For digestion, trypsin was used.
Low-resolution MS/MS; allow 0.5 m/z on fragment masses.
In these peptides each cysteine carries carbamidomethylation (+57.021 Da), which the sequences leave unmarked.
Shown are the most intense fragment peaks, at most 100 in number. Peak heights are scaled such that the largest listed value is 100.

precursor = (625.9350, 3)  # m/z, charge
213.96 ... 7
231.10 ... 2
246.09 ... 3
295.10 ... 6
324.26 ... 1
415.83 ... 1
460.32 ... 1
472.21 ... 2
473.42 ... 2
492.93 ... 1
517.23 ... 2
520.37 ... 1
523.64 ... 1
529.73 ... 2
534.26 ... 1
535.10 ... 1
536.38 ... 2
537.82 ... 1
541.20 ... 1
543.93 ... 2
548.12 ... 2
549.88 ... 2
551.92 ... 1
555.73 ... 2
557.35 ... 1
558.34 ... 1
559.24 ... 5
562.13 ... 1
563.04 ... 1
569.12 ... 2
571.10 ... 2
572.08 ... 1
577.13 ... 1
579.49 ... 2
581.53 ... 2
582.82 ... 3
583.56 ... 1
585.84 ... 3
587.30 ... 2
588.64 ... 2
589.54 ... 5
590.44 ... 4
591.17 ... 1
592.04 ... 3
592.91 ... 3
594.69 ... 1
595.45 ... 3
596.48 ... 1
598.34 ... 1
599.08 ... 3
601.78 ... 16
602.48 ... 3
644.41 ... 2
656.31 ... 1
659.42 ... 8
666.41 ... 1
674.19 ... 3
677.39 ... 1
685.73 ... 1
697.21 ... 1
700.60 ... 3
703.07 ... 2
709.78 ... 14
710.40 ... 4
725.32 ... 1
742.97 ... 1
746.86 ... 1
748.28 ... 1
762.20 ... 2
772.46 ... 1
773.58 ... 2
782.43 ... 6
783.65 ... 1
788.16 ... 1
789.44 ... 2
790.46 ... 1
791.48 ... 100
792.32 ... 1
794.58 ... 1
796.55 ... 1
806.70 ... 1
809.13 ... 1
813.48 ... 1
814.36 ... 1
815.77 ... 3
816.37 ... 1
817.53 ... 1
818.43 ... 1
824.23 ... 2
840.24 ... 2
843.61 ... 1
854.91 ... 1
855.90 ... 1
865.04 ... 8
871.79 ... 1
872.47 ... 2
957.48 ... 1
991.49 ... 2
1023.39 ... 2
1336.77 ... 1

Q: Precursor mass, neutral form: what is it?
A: The expression (m/z − 1.00728) × 3 evaluates to 1874.783 Da.

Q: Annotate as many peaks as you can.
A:
y2+ 246.09
y12++ 709.78
y13++ 791.48
y14++ 865.04
b2+ 295.10
b13++ 815.77
y13-H2O++ 782.43
y10++ or b9++ 601.78

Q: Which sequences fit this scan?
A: FM[Oxidation]YTDWADRDSPEAR, 0.99

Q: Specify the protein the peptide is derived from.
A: Neuroligin 4-like (Nlgn4l, B0F2B4, Mus musculus), residues 473 to 487; number of other genes with the same peptide: 1.

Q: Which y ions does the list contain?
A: y2, y12, y13 and y14.

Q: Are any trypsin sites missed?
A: 1, C-terminal to R9.